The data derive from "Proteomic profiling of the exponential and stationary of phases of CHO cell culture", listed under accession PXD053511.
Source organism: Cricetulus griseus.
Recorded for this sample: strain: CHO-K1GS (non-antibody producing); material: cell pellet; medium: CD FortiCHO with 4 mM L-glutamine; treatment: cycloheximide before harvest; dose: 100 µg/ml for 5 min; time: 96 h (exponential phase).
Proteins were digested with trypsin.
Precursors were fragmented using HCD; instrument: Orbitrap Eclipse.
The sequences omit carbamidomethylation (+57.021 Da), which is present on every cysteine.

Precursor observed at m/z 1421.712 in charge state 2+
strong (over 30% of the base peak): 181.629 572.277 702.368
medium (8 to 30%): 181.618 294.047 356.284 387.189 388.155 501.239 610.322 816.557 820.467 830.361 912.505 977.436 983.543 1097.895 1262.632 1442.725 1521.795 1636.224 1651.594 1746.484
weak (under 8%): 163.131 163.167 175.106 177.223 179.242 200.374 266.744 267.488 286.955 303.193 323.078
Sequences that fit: {"(ac)-MDVLAEEFGSLSPEQLAAPIPTVEEK": 0.90}
Modifications: acetylation on the N-terminus
Chemical formula: C126H200N28O44S
Share of listed intensity explained: 43%
Backbone bonds with an ion: 8 of 25
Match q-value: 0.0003
Protein match: DNA-directed RNA polymerase subunit beta (Polr3b, G3HNW4)
Protein positions: 1-26
Protein's organism: Cricetulus griseus
Residues whose order the peaks leave open: M1-V3, G9-A17, P19-I20, P21-K26
Marked peaks:
| m/z | ion |
|---|---|
| 387.189 | y3-H2O |
| 388.155 | b3 |
| 501.239 | b4 |
| 572.277 | b5 |
| 610.322 | internal-PEQLAA |
| 702.368 | y6 |
| 830.361 | b7 |
| 912.505 | y8 |
| 977.436 | b8 |
| 983.543 | y9 |